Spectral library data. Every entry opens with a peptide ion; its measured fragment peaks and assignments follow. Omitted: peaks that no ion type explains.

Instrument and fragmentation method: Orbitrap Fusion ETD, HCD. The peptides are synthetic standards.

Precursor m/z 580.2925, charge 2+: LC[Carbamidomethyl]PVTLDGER
133.042|3 "immonium C(cam)"
169.133|10 "int PV-CO"
175.119|4 "y1"
187.144|3 "int TL-CO"
197.128|6 "int PV"
215.138|2 "int TL"
246.127|11 "a2"
274.121|23 "b2"
298.175|3 "int PVT"
361.182|12 "y3"
434.728|5 "y8-H2O++"
443.734|20 "y8++"
476.210|4 "y4"
523.750|7 "y9++"
526.288|2 "int PVTLD"
589.294|5 "y5"
690.340|25 "y6"
789.410|7 "y7"
886.461|100 "y8"
Probability correct: 99%

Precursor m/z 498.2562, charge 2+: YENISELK
102.054|3 "immonium E"
129.102|19 "y1-H2O"
130.086|7 "y1-NH3"
136.076|100 "immonium Y"
147.113|16 "y1"
200.139|7 "int NI-CO"
201.122|2 "int IS"
215.138|3 "int EL-CO"
217.081|2 "int SE"
225.123|2 "int EL-H2O"
228.133|7 "int NI"
242.185|2 "y2-H2O"
243.131|2 "int EL"
260.196|18 "y2"
265.117|70 "a2"
293.112|32 "b2"
371.230|2 "y3-H2O"
389.240|5 "y3"
407.153|9 "b3"
444.210|6 "int ENIS"
458.259|2 "y4-H2O"
476.273|27 "y4"
489.254|2 "precursor-H2O++"
589.356|12 "y5"
686.370|8 "y6-NH3"
703.397|83 "y6"
814.426|7 "y7-H2O"
815.416|5 "y7-NH3"
832.438|40 "y7"
849.411|2 "b7"
Probability correct: 99%